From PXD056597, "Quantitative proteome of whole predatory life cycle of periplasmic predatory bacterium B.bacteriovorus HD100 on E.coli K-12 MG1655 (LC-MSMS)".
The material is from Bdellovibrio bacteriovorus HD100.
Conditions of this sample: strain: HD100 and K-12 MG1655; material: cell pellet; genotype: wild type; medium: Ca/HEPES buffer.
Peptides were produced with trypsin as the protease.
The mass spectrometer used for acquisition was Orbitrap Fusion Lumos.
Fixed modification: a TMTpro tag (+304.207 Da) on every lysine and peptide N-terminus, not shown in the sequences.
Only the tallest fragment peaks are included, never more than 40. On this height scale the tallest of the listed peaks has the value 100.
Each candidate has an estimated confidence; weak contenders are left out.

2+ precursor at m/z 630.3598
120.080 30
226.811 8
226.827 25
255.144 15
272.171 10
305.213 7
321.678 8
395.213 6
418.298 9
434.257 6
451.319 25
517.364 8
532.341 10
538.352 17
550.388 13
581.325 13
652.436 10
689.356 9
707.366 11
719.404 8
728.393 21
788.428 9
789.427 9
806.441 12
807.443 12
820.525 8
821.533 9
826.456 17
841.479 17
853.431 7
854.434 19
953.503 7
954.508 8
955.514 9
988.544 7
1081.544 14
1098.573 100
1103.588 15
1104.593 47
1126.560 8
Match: EFFLFPR (0.98)
Mods: only the fixed ones; Calculated monoisotopic mass: 1258.7035 Da; Protein: Secreted protein (Bd2052, Q6MLF9); Protein positions: 94-100; Organism: Bdellovibrio bacteriovorus
Marked peaks:
120.080 30 imm. F
226.811 8 n/a
226.827 25 n/a
255.144 15 y2-NH3
272.171 10 y2
305.213 7 tag ion
321.678 8 n/a
395.213 6 n/a
418.298 9 n/a
434.257 6 b1
451.319 25 n/a
517.364 8 n/a
532.341 10 n/a
538.352 17 n/a
550.388 13 n/a
581.325 13 b2
652.436 10 n/a
689.356 9 n/a
707.366 11 n/a
719.404 8 n/a
728.393 21 b3
788.428 9 n/a
789.427 9 n/a
806.441 12 n/a
807.443 12 n/a
820.525 8 n/a
821.533 9 n/a
826.456 17 y6
841.479 17 b4
853.431 7 n/a
854.434 19 n/a
953.503 7 n/a
954.508 8 n/a
955.514 9 n/a
988.544 7 b5
1081.544 14 n/a
1098.573 100 n/a
1103.588 15 n/a
1104.593 47 n/a
1126.560 8 n/a